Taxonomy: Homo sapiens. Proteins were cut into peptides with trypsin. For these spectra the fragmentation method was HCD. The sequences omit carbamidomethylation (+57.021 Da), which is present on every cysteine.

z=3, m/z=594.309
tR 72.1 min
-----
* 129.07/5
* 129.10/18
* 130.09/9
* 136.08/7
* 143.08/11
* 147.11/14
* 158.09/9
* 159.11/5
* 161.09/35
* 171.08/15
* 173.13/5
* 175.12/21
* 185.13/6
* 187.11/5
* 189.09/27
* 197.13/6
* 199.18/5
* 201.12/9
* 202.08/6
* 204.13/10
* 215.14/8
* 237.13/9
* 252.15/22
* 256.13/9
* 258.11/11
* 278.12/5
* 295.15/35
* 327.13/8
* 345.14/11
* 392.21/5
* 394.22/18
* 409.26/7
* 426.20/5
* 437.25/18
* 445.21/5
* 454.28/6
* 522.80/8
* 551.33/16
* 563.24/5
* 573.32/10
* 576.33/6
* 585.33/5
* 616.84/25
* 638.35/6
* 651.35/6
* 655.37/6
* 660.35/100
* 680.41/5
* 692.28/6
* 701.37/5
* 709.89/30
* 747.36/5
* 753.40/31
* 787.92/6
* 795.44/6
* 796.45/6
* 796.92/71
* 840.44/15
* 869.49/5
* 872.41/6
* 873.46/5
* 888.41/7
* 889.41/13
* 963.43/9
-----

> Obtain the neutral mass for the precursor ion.
1779.905 Da; that is (m/z − 1.00728) times 3.

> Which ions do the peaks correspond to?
{"175.12": "y1 +R", "522.80": "y10^2", "573.32": "y11^2 +T", "616.84": "y12^2 +S", "660.35": "y13^2 +S", "709.89": "y14^2 +V", "753.40": "y15^2 +S", "796.92": "y16^2 +S", "840.44": "y17^2 +S", "189.09": "b2 +TS", "158.09": "y1-17", "655.37": "y6-17", "869.49": "y8-17", "651.35": "y13-18^2", "701.37": "y14-17^2", "787.92": "y16-18^2", "171.08": "b2-18", "258.11": "b3-18", "345.14": "b4-18", "161.09": "a2", "159.11": "internal-SV-28", "187.11": "internal-SV", "197.13": "internal-TI-18", "215.14": "internal-TI"}

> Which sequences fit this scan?
TSSSVSSTSATINGGLRR (secure, 99%)

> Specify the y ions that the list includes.
y1, y10, y11, y12, y13, y14, y15, y16 and y17.

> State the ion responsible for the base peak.
The peak at m/z 660.35 is the ion y13^2, which here means the last 13 residues (SSTSATINGGLRR), charge 2+.

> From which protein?
Villin-like protein (VILL, O15195), residues 781 to 798.